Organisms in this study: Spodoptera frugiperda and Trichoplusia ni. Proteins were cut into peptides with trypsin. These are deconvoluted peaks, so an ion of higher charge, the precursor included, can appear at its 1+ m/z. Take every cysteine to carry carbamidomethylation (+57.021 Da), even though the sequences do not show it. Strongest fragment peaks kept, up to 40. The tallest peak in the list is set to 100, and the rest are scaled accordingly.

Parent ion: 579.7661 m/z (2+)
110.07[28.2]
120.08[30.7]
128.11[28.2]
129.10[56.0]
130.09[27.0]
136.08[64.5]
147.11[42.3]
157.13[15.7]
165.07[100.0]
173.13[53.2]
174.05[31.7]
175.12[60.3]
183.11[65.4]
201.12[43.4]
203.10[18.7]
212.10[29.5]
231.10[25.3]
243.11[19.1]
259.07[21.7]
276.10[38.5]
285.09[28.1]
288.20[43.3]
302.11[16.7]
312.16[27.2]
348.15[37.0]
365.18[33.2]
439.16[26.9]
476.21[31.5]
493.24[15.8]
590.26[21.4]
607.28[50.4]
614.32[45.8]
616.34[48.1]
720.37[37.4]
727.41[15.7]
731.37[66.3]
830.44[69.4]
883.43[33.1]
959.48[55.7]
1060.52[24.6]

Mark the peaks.
- 147.11: y(1)
- 365.18: y(2)
- 493.24: y(3)
- 607.28: y(4)
- 720.37: y(5)
- 883.43: y(6)
- 276.10: b(2)
- 439.16: b(3)
- 129.10: y(1)-H2O
- 130.09: y(1)-NH3
- 348.15: y(2)-NH3
- 476.21: y(3)-NH3
- 590.26: y(4)-NH3
- 212.10: b(2)-CH4SO
- 259.07: b(2)-NH3
- 136.08: immonium Y

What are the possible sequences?
M[Oxidation]QYLNQW[Dioxidation]K
Conf.: high, 90%

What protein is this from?
Nucleoporin SEH1 (LOC118266048, A0A9R0CZR9, Spodoptera frugiperda), residues 332 to 339 (shared; other genes: 1).